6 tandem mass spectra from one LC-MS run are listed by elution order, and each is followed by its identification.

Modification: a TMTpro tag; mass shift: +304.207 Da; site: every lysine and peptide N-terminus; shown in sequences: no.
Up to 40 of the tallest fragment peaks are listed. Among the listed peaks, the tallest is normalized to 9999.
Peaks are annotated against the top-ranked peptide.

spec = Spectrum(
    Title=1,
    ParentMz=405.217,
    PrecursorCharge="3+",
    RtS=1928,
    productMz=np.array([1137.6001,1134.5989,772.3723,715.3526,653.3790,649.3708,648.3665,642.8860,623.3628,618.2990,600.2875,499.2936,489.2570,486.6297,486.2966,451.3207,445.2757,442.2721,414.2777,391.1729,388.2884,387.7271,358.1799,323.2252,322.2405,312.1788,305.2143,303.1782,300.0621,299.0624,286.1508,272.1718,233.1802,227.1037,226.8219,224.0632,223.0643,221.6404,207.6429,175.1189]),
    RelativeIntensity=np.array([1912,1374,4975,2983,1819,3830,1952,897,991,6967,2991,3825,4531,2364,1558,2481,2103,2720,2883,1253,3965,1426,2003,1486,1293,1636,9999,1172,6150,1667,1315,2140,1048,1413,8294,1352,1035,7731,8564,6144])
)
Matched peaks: 175.1189 (y1), 303.1782 (y2), 489.2570 (y3), 618.2990 (y4), 715.3526 (y5), 358.1799 (y5^2+), 772.3723 (y6), 442.2721 (b1), 221.6404 (b1^2+), 499.2936 (b2), 286.1508 (y2-17), 600.2875 (y4-18), 414.2777 (a1), 227.1037 (int PE), 305.2143 (cleaved tag)
Sequence: HGPEWQR, probability 0.99

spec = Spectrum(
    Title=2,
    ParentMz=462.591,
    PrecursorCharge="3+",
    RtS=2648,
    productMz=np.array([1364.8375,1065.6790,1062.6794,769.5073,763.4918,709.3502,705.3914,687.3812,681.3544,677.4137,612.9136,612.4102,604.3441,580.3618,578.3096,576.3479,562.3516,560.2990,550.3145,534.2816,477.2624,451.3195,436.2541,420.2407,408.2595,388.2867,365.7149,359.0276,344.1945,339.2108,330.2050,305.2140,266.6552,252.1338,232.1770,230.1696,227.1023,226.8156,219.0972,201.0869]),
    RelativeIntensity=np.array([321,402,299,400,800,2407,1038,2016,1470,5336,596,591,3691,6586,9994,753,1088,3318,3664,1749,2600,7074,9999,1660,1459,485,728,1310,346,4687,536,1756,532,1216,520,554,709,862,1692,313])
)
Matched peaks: 451.3195 (y1), 580.3618 (y2), 677.4137 (y3), 339.2108 (y3^2+), 420.2407 (b1), 477.2624 (b2), 578.3096 (b3), 709.3502 (b4), 562.3516 (y2-18), 330.2050 (y3-18^2+), 560.2990 (b3-18), 550.3145 (a3), 681.3544 (a4), 227.1023 (int PE), 305.2140 (cleaved tag)
Sequence: DGTMPEK, probability 0.99

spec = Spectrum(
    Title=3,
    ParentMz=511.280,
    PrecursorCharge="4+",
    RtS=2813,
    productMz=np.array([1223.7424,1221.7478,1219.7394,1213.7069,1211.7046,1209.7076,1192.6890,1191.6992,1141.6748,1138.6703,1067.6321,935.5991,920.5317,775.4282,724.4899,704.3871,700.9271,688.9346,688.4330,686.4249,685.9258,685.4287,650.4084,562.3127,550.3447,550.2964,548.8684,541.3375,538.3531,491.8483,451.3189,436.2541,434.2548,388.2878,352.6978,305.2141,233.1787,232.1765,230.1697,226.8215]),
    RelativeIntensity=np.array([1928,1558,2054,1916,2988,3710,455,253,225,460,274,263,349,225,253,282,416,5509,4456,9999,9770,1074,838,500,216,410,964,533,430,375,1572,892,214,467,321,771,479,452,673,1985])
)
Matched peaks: 451.3189 (y1), 538.3531 (y2), 434.2548 (b1), 562.3127 (b2), 704.3871 (b4), 775.4282 (b5), 305.2141 (cleaved tag)
Sequence: EQAAAQESANLSSK, probability 0.90

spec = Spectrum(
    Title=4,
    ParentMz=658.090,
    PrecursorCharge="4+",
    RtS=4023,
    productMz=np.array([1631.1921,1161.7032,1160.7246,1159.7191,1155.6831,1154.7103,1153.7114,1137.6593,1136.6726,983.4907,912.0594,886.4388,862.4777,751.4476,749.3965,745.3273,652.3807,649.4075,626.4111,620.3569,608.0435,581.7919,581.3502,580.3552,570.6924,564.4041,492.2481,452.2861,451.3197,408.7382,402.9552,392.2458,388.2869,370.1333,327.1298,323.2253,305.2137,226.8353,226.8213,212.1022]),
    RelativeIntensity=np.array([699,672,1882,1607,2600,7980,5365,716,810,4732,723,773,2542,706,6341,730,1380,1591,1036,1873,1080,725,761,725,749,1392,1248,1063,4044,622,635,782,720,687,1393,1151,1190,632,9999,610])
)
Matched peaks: 886.4388 (y8), 983.4907 (y9), 492.2481 (y9^2+), 392.2458 (b1), 620.3569 (b3), 749.3965 (b4), 862.4777 (b5), 327.1298 (int PND), 305.2137 (cleaved tag)
Sequence: SLDELQDGSQVAVPNDPTNLGR, probability 0.90

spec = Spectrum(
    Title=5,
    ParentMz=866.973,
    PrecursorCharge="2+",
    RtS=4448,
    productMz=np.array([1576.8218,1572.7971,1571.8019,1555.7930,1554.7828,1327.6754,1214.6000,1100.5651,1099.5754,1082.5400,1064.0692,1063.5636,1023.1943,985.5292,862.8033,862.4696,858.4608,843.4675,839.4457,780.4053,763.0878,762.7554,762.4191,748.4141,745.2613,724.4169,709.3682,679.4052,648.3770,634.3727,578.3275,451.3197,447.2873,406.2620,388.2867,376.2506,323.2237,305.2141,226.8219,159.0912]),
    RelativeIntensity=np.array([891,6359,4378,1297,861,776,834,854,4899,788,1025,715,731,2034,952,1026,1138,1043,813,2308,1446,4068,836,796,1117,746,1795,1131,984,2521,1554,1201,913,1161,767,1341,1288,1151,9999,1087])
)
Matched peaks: 985.5292 (y9), 1099.5754 (y10), 1214.6000 (y11), 1327.6754 (y12), 406.2620 (b1), 634.3727 (b3), 748.4141 (b4), 1082.5400 (y10-17), 858.4608 (p-17^2+), 305.2141 (cleaved tag)
Sequence: TIDNPEEIASALR, probability 0.90

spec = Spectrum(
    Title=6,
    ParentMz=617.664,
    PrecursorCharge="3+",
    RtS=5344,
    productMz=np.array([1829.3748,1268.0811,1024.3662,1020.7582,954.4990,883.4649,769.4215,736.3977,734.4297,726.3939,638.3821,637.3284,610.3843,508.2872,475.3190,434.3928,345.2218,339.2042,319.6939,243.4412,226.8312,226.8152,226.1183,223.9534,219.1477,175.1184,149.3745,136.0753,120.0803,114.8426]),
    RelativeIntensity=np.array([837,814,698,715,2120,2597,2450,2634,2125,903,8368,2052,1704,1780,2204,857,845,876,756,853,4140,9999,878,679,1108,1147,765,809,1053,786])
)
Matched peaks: 175.1184 (y1), 345.2218 (y3), 508.2872 (y4), 637.3284 (y5), 736.3977 (y6), 883.4649 (y7), 954.4990 (y8), 475.3190 (b2), 638.3821 (b3), 769.4215 (b4), 610.3843 (a3), 120.0803 (immonium F), 136.0753 (immonium Y)
Sequence: LGYMQAFVEYGIR, probability 0.99

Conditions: For digestion, trypsin was used. The peptides were measured on Orbitrap Fusion Lumos.